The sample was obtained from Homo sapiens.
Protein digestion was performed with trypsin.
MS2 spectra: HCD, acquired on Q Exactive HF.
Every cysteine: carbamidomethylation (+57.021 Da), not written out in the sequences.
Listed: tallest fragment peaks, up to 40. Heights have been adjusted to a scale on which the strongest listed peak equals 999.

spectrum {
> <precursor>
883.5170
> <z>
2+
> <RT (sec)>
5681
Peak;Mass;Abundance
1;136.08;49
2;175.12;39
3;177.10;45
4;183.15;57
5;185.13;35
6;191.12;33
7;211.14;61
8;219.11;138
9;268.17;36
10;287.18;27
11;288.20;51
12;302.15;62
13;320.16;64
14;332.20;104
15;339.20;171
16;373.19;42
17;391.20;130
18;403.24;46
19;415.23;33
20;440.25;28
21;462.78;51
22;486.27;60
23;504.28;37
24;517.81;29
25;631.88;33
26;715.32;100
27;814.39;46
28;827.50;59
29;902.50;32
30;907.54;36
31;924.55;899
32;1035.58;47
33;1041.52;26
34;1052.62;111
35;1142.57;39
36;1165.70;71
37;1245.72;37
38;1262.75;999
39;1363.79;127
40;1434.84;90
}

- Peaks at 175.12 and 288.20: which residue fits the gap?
  The separation is 113.08, consistent with leucine or isoleucine (L/I) at residue mass 113.08.

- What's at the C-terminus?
  Arginine, i.e. R.

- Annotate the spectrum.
  175.12 [y1] | 183.15 [internal PL-28] | 185.13 [internal AI] | 191.12 [a2] | 211.14 [internal PL] | 219.11 [b2] | 288.20 [y2] | 332.20 [b3] | 339.20 [internal PLQ] | 403.24 [b4] | 440.25 [internal TPLQ] | 462.78 [y8(2+)] | 486.27 [b5-18] | 504.28 [b5] | 517.81 [y9-18(2+)] | 631.88 [y11(2+)] | 827.50 [y7] | 907.54 [y8-17] | 924.55 [y8] | 1035.58 [y9-17] | 1052.62 [y9] | 1165.70 [y10] | 1245.72 [y11-17] | 1262.75 [y11] | 1363.79 [y12] | 1434.84 [y13]

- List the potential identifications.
  FAIATPLQPPSILEIR [99%]

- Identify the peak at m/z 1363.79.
  m/z 1363.79 is identified as y12, representing the last 12 residues (TPLQPPSILEIR), charge 1+.

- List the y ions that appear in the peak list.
  y1, y2, y7, y8, y9, y10, y11, y12 and y13.

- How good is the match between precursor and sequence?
  That is an error of +3.2 ppm, since the calculated m/z is 883.5142.